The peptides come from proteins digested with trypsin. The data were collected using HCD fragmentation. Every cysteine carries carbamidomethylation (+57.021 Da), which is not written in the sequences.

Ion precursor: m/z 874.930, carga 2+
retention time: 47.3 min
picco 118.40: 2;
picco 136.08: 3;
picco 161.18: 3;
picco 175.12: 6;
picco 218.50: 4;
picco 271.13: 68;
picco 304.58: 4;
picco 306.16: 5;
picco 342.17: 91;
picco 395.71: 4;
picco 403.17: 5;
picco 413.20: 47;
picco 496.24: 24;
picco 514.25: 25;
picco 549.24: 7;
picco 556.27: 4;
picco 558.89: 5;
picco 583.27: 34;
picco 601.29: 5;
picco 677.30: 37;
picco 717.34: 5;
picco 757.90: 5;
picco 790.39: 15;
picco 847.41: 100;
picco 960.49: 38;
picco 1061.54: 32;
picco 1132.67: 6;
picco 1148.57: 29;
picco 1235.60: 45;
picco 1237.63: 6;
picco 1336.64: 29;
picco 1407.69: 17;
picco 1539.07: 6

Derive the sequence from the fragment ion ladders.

The precursor, m/z 874.930 with charge state 2+, has neutral mass 1747.845 Da.

The y ions, taken from the C-terminus, build up from water plus a proton (19.018):
y1 175.12: +156.10 = R
y2 306.16: +131.04 = M
y4 549.24: +243.08 = a gap that could be D + Q, or E + N
y5 677.30: +128.06 = Q
y6 790.39: +113.09 = L/I
y7 847.41: +57.02 = G
y8 960.49: +113.08 = L/I
y9 1061.54: +101.05 = T
y10 1148.57: +87.03 = S
y11 1235.60: +87.03 = S
y12 1336.64: +101.04 = T
y13 1407.69: +71.05 = A
Remainder from the last y ion to MH+: 341.16 = residues not identified by this step

The b series is read from the N-terminus and starts from a proton (1.007):
b? 271.13: +270.12 = residues not identified by this step
b? 342.17: +71.04 = A
b? 413.20: +71.03 = A
b? 514.25: +101.05 = T
b? 601.29: +87.04 = S

That gives <gap 270.12>AATSSTLGLQ<gap 243.08>MR; these steps do not settle the rest. Mass does not tell L from I, so L stands for either.

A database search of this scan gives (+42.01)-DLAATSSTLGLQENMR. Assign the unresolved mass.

270.12: (+42.01)-DL, 270.122 by calculation
243.08: EN, 243.086 by calculation
Peptide mass: 1747.841 Da (calculated).

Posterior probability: 99%
Fragment ions:
ion	m/z
y1	175.12
b2	271.13
y2	306.16
b3	342.17
y3-17	403.17
b4	413.20
b5-18	496.24
b5	514.25
y4	549.24
b6-18	583.27
b6	601.29
y5	677.30
y6	790.39
y7	847.41
y8	960.49
y9	1061.54
y10	1148.57
y11	1235.60
y12	1336.64
y13	1407.69